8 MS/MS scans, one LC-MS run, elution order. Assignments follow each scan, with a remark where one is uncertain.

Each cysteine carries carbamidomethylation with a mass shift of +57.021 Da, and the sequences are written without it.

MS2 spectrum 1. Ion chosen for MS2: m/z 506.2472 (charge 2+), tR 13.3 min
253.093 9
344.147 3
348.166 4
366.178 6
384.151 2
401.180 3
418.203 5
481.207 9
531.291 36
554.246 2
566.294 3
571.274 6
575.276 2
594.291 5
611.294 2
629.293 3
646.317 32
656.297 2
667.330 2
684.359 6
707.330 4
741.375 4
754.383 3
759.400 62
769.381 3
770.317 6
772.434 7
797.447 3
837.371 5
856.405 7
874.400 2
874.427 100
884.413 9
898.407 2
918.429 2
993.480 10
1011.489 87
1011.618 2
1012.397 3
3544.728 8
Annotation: y3 +NER at 418.20, y4 +L at 531.29, y6 +VE at 759.40, y7 +D at 874.43, b2 +HD at 253.09, b4 +VE at 481.21, b5 +L at 594.29, b7 +NE at 837.37, y3-NH3 at 401.18, y6-H2O at 741.38, y7-H2O at 856.41, a5 at 566.29, parent at 1011.49, int. DVE at 344.15
Candidate sequences:
  HDVELNER (99%)
Backbone bonds with an ion: 5 of 7
Protein match: Cysteine--tRNA ligase, cytoplasmic (XAT740_LOCUS21870, A0A814U009)
Measured neutral mass: 1010.480 Da
Stretches of unproven order: V3-E4, N6-E7

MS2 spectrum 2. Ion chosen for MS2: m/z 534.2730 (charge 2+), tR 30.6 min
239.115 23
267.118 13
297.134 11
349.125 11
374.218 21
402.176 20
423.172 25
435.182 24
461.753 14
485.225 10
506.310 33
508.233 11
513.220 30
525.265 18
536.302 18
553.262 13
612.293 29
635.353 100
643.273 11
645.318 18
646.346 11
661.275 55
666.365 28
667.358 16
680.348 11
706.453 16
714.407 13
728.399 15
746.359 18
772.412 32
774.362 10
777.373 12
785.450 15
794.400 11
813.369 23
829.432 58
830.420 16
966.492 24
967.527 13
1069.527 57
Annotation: y5 at 666.37, y6 +Y at 829.43, y7 +H at 966.49, b2 +TH at 239.12, b3 +Y at 402.18, b5 +MQ at 661.28, b6 +L at 774.36, b5-H2O at 643.27, parent-H2O^2 at 525.27, int. YMQ at 423.17
Candidate sequences:
  THYMQLFK (99%)
Backbone bonds with an ion: 5 of 7
Measured neutral mass: 1066.531 Da
Stretches of unproven order: M4-Q5, F7-K8

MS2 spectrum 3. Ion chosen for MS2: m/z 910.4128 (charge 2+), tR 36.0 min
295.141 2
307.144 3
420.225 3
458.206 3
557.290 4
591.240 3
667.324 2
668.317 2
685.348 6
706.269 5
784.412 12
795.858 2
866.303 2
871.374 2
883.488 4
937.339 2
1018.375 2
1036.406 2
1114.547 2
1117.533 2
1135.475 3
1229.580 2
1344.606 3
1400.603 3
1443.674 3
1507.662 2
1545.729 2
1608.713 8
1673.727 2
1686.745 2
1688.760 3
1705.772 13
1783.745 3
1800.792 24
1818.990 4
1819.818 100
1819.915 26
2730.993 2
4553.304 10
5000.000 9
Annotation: y2 +CK at 307.14, y3 +I at 420.23, y4 +H at 557.29, y5 +Q at 685.35, y6 +V at 784.41, y13 at 1608.71, y14 +P at 1705.77, b9 at 1036.41, b10 +V at 1135.48, b12 +QH at 1400.60, b14 +IC at 1673.73, y5-NH3 at 668.32, y13-H2O^2 at 795.86, y14-NH3 at 1688.76, b9-H2O at 1018.38, parent at 1819.82
Candidate sequences:
  NPSYDDCAIVQHICK (99%)
Backbone bonds with an ion: 8 of 14
Measured neutral mass: 1818.811 Da
Stretches of unproven order: S3-I9

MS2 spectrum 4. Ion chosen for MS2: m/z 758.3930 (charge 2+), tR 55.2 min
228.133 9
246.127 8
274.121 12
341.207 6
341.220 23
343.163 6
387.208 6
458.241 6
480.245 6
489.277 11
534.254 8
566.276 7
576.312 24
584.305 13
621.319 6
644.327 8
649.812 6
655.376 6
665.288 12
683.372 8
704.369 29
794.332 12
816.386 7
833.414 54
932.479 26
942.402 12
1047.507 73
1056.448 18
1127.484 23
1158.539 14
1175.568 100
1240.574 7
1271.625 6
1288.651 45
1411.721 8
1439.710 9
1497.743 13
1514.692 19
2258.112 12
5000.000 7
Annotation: y4 at 489.28, y5 +S at 576.31, y6 +Q at 704.37, y7 +E at 833.41, y8 +V at 932.48, y9 +D at 1047.51, y10 +Q at 1175.57, y11 +I at 1288.65, b2 +NL at 228.13, b3 +I at 341.22, b5 +QD at 584.31, b6 +V at 683.37, y7-NH3 at 816.39, y10-NH3 at 1158.54, y11-NH3 at 1271.63, a6 at 655.38, int. QDV at 343.16
Candidate sequences:
  NLIQDVEQSNLSR (99%)
Backbone bonds with an ion: 8 of 12
Measured neutral mass: 1514.771 Da
Stretches of unproven order: N1-L2, N10-R13
Looks chimeric with: CLIANFEMGNDTK (2+), giving b2 at 274.12, b3 at 387.21, b4 at 458.24, y5 at 534.25, y6 at 665.29, y7 at 794.33

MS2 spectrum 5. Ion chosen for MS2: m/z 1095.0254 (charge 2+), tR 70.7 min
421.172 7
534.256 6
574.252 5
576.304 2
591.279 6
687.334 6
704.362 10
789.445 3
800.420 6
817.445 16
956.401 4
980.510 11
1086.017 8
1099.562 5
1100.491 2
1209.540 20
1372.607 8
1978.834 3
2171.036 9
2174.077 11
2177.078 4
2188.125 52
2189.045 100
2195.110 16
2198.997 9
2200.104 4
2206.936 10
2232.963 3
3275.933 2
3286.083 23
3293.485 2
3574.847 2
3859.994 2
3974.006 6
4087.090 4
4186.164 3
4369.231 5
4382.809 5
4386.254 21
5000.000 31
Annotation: y9 at 956.40, y12 +PGV at 1209.54, y13 +Y at 1372.61, b3 +QYE at 421.17, b4 +I at 534.26, b5 +G at 591.28, b6 +L at 704.36, b7 +I at 817.45, b8 +Y at 980.51, b5-NH3 at 574.25, b6-NH3 at 687.33, b7-NH3 at 800.42, parent-H2O^2 at 1086.02, parent at 2189.05
Candidate sequences:
  QYEIGLIYPGVCTATDSSSK (90%)
Backbone bonds with an ion: 7 of 19
Measured neutral mass: 2188.036 Da
Stretches of unproven order: Q1-E3, P9-V11, C12-K20

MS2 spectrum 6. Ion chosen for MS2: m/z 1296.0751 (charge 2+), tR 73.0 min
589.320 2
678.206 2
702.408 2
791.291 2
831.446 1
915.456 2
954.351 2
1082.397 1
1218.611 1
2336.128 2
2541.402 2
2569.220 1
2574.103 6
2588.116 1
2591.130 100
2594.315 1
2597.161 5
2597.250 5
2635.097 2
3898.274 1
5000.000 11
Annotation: y5 at 589.32, y6 +I at 702.41, y7 +E at 831.45, y10 +CLN at 1218.61, b6 at 678.21, b7 +L at 791.29, b8 +Y at 954.35, b9 +Q at 1082.40, parent at 2591.13
Candidate sequences:
  AEDCSDLYQQYCLNEIEIAEK (90%)
Backbone bonds with an ion: 8 of 20
Measured neutral mass: 2590.136 Da
Stretches of unproven order: A1-D6, Q10-Y11, C12-N14, E17-K21

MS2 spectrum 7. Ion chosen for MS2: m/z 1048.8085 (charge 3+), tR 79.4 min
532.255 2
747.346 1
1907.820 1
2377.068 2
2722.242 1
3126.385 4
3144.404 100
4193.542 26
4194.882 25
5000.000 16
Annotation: y4 at 532.26, y6 +SQ at 747.35, y20 at 2377.07, y23 +MTI at 2722.24, parent at 3144.40
Candidate sequences:
  CYVMTIHDLGCSHSIFTEFVSQPEMR (60%)
Measured neutral mass: 3143.404 Da

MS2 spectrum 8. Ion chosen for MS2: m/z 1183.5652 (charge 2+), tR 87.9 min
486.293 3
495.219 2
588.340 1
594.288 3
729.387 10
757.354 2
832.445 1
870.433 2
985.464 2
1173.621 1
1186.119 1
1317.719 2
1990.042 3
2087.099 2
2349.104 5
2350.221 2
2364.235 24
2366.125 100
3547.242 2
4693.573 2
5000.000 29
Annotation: y5 at 588.34, b4 at 495.22, b5 +V at 594.29, b6 +Y at 757.35, b7 +L at 870.43, b8 +D at 985.46, parent at 2366.13
Candidate sequences:
  DIEHVYLDGNNMMFVVNSLR (90%)
Backbone bonds with an ion: 6 of 19
Protein match: CUE domain-containing protein (EDS130_LOCUS15479, A0A814HNT0)
Measured neutral mass: 2365.116 Da
Stretches of unproven order: D1-H4, G9-V15, V16-R20

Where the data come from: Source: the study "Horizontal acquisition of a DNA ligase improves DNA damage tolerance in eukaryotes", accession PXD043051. The sample was obtained from Adineta vaga. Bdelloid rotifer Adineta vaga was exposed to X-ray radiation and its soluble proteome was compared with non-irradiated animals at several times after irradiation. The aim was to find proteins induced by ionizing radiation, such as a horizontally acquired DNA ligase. Recorded for this sample: material: whole animal soluble protein extract. Digestion: trypsin. Acquisition instrument: timsTOF Pro.